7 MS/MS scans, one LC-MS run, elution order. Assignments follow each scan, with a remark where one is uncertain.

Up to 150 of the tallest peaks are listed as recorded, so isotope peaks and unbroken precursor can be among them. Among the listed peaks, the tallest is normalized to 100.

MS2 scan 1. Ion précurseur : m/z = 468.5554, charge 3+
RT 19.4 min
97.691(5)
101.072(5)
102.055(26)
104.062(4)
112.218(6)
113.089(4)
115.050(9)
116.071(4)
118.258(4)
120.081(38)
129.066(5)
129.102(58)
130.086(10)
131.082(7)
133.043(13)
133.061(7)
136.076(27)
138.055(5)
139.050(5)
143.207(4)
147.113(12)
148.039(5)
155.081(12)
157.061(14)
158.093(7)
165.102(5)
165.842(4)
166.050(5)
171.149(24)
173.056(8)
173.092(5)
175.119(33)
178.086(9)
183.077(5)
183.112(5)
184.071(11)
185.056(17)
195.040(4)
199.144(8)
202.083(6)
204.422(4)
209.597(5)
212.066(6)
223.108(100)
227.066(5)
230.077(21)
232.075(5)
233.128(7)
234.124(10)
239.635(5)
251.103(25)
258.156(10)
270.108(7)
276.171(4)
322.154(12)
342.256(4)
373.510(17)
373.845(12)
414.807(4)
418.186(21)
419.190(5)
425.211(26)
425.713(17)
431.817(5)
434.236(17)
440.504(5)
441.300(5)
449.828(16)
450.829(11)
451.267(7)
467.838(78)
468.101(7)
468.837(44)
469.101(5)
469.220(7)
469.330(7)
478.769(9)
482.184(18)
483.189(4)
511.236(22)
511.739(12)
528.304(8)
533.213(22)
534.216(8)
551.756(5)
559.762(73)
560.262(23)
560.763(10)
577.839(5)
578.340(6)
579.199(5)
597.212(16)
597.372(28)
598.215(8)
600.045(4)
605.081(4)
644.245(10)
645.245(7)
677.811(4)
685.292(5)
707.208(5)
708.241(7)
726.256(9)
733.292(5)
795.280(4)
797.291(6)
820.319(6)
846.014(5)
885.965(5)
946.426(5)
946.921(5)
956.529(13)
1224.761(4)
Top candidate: GDLPGDSRGDSATR
Confidence: secure
PTMs: none
Matched intensity: 21%
What each peak is:
158.093 → y1-NH3
165.102 → y3-H2O^2
173.056 → b2
175.119 → y1
258.156 → y2-H2O
373.510 → y11^3
373.845 → y11^3 isotope
425.211 → y8^2
425.713 → y8^2 isotope
434.236 → y4
511.236 → y10^2
511.739 → y10^2 isotope
559.762 → y11^2
560.262 → y11^2 isotope
560.763 → y11^2 2nd isotope
946.426 → y9-H2O

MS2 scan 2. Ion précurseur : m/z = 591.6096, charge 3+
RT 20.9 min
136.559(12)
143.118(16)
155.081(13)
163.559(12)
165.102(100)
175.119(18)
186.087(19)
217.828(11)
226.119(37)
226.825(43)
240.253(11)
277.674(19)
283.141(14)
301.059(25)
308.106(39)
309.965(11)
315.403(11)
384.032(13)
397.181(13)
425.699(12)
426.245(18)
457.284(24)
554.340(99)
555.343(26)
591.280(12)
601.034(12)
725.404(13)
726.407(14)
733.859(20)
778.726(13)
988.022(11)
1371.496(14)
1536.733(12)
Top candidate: FC[+57.0215]GQQDSPQGNPPGRK
Confidence: probable
PTMs: carbamidomethylation on C2
Matched intensity: 34%
What each peak is:
277.674 → y5^2
283.141 → internal PQG
308.106 → b2
397.181 → internal PQGN
457.284 → y4
554.340 → y5
555.343 → y5 isotope
725.404 → y7

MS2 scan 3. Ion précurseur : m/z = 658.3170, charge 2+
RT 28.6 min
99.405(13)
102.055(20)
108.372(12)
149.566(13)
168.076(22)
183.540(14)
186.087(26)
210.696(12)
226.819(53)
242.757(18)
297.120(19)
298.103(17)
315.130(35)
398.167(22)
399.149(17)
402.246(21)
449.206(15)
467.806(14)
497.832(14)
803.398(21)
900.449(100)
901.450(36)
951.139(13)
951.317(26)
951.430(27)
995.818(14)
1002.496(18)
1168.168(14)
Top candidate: QGETPGAASDLNR
Confidence: probable
PTMs: none
Matched intensity: 55%
What each peak is:
102.055 → immonium E
168.076 → b2-H2O
186.087 → b2
297.120 → b3-H2O
298.103 → b3-NH3
315.130 → b3
398.167 → b4-H2O
399.149 → b4-NH3
402.246 → y3
803.398 → y8
900.449 → y9
901.450 → y9 isotope

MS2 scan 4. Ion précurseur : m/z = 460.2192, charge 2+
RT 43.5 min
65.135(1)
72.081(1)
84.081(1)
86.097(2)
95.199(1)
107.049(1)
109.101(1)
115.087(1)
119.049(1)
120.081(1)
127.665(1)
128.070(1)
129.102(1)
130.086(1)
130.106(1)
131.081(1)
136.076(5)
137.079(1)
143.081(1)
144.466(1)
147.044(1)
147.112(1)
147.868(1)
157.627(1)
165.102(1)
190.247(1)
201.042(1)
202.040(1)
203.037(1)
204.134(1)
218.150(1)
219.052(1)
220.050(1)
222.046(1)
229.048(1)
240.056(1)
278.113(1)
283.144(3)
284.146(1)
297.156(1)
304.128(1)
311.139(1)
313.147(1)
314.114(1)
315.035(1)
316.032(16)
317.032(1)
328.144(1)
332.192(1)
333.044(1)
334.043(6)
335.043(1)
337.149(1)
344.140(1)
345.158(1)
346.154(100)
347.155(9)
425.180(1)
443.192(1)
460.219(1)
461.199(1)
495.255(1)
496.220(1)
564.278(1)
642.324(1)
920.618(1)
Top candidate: unidentified

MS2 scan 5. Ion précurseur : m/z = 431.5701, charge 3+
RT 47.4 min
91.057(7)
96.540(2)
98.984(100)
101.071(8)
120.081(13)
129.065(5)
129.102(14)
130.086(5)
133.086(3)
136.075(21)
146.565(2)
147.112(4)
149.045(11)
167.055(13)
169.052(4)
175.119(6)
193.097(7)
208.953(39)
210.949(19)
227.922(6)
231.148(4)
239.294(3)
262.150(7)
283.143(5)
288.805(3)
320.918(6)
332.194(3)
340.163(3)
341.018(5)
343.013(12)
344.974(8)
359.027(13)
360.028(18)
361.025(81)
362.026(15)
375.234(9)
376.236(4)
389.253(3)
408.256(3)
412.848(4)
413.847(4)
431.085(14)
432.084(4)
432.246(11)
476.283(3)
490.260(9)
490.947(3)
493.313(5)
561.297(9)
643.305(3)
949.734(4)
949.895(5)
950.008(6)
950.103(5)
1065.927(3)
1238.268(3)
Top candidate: KIFSQQADLSR
Confidence: probable
PTMs: none
Matched intensity: 12%
What each peak is:
101.071 → immonium Q
120.081 → immonium F
175.119 → y1
262.150 → y2
375.234 → y3
376.236 → y3 isotope
389.253 → b3
476.283 → b4
490.260 → y4
561.297 → y5

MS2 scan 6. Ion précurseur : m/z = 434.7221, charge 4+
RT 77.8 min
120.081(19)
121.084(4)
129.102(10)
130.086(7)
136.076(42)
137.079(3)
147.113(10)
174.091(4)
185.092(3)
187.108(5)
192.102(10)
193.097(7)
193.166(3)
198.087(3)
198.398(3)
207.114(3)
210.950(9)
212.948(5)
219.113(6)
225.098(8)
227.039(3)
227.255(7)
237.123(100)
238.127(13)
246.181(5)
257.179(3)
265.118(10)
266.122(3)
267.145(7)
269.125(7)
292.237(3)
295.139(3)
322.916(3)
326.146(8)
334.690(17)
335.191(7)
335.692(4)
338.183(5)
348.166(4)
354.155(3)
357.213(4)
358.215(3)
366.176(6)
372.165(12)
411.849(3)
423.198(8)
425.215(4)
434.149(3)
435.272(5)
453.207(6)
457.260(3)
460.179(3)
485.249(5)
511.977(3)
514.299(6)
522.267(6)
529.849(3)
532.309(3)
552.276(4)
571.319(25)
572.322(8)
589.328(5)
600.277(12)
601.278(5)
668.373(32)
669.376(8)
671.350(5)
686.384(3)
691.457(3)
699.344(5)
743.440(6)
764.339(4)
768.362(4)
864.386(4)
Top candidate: TYFSHIDVSPGSAQVK
Confidence: probable
PTMs: none
Matched intensity: 68%
What each peak is:
120.081 → immonium F
121.084 → immonium F isotope
129.102 → y1-H2O
130.086 → y1-NH3
136.076 → immonium Y
137.079 → immonium Y isotope
147.113 → y1
185.092 → internal SP
187.108 → internal VS
225.098 → internal SH
237.123 → a2
238.127 → a2 isotope
246.181 → y2
265.118 → b2
266.122 → b2 isotope
334.690 → y7-H2O^2
335.191 → y7-H2O^2 isotope
335.692 → y7-H2O^2 2nd isotope
338.183 → internal SHI
354.155 → internal FSH-H2O
357.213 → y3-NH3
366.176 → b6-H2O^2
372.165 → internal FSH
453.207 → internal SHID
485.249 → y10-H2O^2
514.299 → y5-H2O
532.309 → y5
571.319 → y6-H2O
572.322 → y6-H2O isotope
589.328 → y6
668.373 → y7-H2O
669.376 → y7-H2O isotope
686.384 → y7
864.386 → b7

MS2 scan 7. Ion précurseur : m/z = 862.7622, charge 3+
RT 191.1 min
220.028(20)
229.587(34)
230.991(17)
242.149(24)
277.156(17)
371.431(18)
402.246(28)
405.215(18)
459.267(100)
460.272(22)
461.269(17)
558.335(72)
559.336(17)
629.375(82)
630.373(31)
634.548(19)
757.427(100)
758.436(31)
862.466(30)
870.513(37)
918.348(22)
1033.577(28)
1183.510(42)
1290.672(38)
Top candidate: LPEGTTYEEYLGAEYLQAVGNIR
Confidence: probable
PTMs: none
Matched intensity: 80%
What each peak is:
242.149 → internal LQ
277.156 → internal YL
402.246 → y3
405.215 → internal YLQ
459.267 → y4
460.272 → y4 isotope
558.335 → y5
559.336 → y5 isotope
629.375 → y6
630.373 → y6 isotope
757.427 → y7
758.436 → y7 isotope
870.513 → y8
1033.577 → y9
1183.510 → b10
1290.672 → y12

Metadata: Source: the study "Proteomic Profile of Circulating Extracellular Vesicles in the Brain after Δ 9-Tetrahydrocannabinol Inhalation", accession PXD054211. Sample species: Rattus norvegicus. Experimental condition: strain: Wistar; material: cerebrospinal fluid extracellular vesicles; extract: size-exclusion EV isolation, RIPA lysis, tryptic digest. Protease: trypsin. Spectra from Q Exactive HF-X.